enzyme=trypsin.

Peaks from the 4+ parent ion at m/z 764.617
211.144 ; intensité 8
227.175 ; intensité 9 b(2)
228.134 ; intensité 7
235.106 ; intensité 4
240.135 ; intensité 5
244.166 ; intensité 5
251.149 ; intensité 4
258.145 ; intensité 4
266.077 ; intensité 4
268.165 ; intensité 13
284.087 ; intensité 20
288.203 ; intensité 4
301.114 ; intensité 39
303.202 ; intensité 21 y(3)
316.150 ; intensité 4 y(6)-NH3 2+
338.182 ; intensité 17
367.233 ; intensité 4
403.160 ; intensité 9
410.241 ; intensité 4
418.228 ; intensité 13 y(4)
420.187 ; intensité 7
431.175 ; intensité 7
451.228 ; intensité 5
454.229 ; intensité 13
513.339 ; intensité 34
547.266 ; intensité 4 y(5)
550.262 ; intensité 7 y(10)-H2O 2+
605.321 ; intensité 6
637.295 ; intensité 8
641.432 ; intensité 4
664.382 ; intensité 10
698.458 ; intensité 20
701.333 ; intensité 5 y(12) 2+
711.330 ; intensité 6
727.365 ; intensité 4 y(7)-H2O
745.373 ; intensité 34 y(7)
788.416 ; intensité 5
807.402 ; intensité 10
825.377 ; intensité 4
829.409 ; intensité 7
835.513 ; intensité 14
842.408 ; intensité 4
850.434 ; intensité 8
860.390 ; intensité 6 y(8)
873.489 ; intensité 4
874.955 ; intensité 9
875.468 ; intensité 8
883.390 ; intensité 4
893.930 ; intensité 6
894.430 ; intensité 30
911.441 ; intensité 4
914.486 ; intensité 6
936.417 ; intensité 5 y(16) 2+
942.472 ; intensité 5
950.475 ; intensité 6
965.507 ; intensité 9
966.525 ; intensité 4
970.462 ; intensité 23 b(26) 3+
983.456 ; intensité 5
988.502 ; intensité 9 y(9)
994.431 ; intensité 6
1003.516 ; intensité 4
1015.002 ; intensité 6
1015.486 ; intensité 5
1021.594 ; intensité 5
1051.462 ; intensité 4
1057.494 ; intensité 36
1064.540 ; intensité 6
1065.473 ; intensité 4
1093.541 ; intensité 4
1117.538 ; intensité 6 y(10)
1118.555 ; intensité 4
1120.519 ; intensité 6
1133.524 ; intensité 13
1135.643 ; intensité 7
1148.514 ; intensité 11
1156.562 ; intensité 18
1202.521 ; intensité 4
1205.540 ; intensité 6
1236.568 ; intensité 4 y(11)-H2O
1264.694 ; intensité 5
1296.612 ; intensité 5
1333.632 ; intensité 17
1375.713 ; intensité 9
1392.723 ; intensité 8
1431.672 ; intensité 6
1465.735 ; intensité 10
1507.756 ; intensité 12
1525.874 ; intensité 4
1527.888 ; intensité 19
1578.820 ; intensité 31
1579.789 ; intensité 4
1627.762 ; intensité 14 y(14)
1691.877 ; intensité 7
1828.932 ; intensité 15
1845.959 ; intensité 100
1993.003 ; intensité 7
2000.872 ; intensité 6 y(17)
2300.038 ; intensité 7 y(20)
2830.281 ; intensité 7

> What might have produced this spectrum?
LLSLDDVGNKEDEPEFHEKDPTEN(deam)GVK [0.99]

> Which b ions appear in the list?
b2 and b26.

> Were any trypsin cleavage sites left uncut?
Missed after K10 and K19; count 2.